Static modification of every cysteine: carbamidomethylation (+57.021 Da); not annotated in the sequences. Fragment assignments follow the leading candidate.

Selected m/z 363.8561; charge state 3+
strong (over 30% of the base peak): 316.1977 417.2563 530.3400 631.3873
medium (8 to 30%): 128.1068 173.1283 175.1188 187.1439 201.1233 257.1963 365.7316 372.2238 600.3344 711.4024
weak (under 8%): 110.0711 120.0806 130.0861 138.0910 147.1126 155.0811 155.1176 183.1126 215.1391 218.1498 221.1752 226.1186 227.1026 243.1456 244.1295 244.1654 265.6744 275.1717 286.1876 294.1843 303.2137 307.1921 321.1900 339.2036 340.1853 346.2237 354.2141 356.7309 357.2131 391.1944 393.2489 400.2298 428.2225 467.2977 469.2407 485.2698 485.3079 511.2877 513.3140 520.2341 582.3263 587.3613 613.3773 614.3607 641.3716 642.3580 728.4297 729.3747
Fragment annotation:
- y1 +R, 175.1188
- y3 +SE, 391.1944
- y4 +E, 520.2341
Peptide: KLAQEESER
ID confidence: tentative, 55%
Next best: other (tentative, 45%)
Precursor neutral mass: 1088.546 Da

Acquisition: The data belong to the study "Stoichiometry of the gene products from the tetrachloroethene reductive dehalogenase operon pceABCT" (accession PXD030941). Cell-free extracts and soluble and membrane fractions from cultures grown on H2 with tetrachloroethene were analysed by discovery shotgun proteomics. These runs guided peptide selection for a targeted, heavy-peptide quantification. Sonication lysis, ultracentrifugation into soluble and membrane fractions, RapiGest, reduction/alkylation, Trypsin/LysC digestion, C18 stage tip; nanoLC C18 150 min gradient on Orbitrap Exploris 480, DDA top10 HCD. Digestion of the proteins employed trypsin. Run on Orbitrap Exploris 480.